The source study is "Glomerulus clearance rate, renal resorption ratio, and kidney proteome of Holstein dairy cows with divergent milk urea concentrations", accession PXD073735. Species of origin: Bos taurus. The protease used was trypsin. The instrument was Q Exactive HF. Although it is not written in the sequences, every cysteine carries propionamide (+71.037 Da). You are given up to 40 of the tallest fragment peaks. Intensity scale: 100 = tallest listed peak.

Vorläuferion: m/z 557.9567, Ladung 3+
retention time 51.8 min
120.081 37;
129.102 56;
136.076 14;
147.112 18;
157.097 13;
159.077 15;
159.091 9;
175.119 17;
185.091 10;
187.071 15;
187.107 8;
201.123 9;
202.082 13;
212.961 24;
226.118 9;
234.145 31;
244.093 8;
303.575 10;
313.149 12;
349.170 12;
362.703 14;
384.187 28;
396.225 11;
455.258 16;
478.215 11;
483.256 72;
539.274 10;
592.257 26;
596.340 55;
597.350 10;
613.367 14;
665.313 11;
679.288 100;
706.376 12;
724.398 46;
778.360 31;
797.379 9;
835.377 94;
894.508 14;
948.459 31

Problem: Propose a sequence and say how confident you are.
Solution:
1. SPQAVLQLGVSNEDSK: 98%

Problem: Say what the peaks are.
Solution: y1-H2O+ = 129.102; y1+ = 147.112; a2+ = 157.097; b2+ = 185.091; int(VS) = 187.107; int(SN) = 202.082; int(PQ) = 226.118; y2+ = 234.145; int(NE) = 244.093; b3+ = 313.149; y3+ = 349.170; b4+ = 384.187; int(PQAV) = 396.225; a5+ = 455.258; y4+ = 478.215; b5+ = 483.256; y5+ = 592.257; b6+ = 596.340; y6+ = 679.288; b7+ = 724.398; y7+ = 778.360; y8+ = 835.377; b9+ = 894.508; y9+ = 948.459

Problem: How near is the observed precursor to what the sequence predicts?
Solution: The calculated value is m/z 557.9565, and the resulting error is +0.4 ppm.

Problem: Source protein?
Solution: COMM domain containing 10 (COMMD10, A4FUB5), residues 155 to 170.

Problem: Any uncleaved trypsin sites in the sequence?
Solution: No.

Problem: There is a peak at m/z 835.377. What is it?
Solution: Ion y8+ is the peak at m/z 835.377: the last 8 residues (GVSNEDSK), charge 1+.